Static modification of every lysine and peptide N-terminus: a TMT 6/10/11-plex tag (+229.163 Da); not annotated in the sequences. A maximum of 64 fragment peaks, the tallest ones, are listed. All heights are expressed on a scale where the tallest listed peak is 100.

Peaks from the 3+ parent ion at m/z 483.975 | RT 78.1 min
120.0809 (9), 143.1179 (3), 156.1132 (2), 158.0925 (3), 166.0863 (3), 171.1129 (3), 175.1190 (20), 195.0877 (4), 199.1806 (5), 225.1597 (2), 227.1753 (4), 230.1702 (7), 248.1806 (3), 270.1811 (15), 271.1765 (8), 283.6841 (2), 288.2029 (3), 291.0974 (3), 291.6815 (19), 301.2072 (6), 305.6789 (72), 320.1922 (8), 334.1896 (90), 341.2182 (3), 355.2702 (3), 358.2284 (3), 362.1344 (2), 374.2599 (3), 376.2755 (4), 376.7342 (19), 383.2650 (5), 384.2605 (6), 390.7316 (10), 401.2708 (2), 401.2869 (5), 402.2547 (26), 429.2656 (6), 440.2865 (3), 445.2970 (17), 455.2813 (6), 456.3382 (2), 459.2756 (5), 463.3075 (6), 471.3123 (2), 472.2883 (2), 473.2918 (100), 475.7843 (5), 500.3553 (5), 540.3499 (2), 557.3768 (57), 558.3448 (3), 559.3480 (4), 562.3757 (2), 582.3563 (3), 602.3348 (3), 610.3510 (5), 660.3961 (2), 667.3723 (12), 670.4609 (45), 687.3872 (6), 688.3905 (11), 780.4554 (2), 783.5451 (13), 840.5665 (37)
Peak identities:
175.1190  y1 +R
288.2029  y2 +I
401.2869  y3 +L
500.3553  y4 +V
557.3768  y5 +G
670.4609  y6 +I
783.5451  y7 +L
840.5665  y8 +G
301.2072  b1 +A
402.2547  b2 +T
473.2918  b3 +A
610.3510  b4 +H
305.6789  b4^2
667.3723  b5 +G
334.1896  b5^2
780.4554  b6 +L
390.7316  b6^2
475.7843  b8^2 +IG
158.0925  y1-17
271.1765  y2-17
384.2605  y3-17
540.3499  y5-17
455.2813  b3-18
374.2599  a2
445.2970  a3
582.3563  a4
143.1179  internal GL-28
171.1129  internal GL
195.0877  internal HG
199.1806  internal LI-28
227.1753  internal LI
270.1811  internal IGV
341.2182  internal GLIG
383.2650  internal LIGV
230.1702  tag ion
Suggested sequence: ATAHGLIGVLIR, 99%
Molecular formula: C63[13C]4H117N18[15N]O16
Share of listed intensity explained: 81%
Backbone bonds with an ion: 11 of 11
Protein: Elongation factor Ts, mitochondrial (mEFTs, Q9VJC7)
Residues: 83-94

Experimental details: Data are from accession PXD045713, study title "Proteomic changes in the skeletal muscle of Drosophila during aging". The sample under study is from Drosophila melanogaster. Conditions of this sample: run type: fraction series; strain: w1118; material: thorax (skeletal muscle), male; mixed conditions: age 1 week and 8 weeks; fraction: 14. The peptides come from proteins digested with trypsin. The peptide ions were fragmented by HCD; the mass spectrometer was Orbitrap Fusion.